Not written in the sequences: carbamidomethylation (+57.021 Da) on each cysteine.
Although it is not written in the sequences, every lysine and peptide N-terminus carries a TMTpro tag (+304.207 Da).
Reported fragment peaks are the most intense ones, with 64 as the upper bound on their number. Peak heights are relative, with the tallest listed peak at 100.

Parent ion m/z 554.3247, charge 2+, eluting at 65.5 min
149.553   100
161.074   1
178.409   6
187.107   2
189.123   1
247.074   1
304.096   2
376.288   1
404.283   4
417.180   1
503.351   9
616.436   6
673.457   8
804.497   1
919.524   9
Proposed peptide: VVIGMDVA [99%]
PTMs: only the fixed ones; Chemical formula: C43[13C]7H87N9[15N]2O14S; Explained intensity: 28%; Bonds covered: 6 of 7; Cleavage: one end was not made by the enzyme
Identified fragments:
189.123 → y2
304.096 → internal-GMD
376.288 → a1
404.283 → b1
417.180 → y4-H2O
503.351 → b2
616.436 → b3
673.457 → b4
804.497 → b5
919.524 → b6

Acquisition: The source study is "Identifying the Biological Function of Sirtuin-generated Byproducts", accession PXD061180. organism=Homo sapiens. Sample conditions: strain: HCT116; material: cell lysate; extract: soluble fraction after 48-58 °C heat gradient; multiplexed treatments: water control, O-acetyl-ADP-ribose, ADP-ribose, nicotinamide, NAD, AMP (1 mM each). The protease used was trypsin. The spectra come from Orbitrap Fusion Lumos, and fragmentation was by HCD.